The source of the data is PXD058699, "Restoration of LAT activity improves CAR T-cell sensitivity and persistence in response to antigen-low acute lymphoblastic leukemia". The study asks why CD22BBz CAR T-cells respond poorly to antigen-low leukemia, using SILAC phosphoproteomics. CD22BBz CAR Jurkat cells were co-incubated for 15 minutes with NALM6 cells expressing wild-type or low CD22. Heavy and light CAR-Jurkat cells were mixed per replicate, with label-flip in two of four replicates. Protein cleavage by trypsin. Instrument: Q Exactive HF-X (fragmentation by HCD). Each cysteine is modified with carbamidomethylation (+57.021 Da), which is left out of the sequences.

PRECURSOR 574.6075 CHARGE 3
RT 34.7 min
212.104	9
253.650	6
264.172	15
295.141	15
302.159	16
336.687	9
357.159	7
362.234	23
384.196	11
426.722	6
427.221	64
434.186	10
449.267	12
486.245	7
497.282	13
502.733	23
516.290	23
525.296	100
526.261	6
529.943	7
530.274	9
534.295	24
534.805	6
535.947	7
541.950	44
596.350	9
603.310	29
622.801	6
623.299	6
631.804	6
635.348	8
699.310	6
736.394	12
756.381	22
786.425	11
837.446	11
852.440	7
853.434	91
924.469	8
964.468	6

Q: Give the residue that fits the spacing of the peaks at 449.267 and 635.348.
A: Gap of 186.081 observed, consistent with residue mass 186.079 for tryptophan (W).

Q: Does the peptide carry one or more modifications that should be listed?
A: Yes, modified as follows: a heavy SILAC label on R2, phosphorylation on S5 and a SILAC label on K14.

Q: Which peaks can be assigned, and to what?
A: 541.950 precursor-H3PO4^3, 603.310 b5-H3PO4, 534.295 b4, 362.234 y3, 302.159 b5-H3PO4^2, 449.267 y4, 736.394 y6, 837.446 y7, 434.186 b7-H2O^2, 635.348 y5, 924.469 y8, 631.804 b11-H3PO4^2

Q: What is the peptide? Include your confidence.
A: SR[Label:13C(6)]FHS[Phospho]PSTTWSPNK[Label:2H(4)] (prob. 0.95)

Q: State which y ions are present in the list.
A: y3, y4, y5, y6, y7 and y8.

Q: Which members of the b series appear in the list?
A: b4.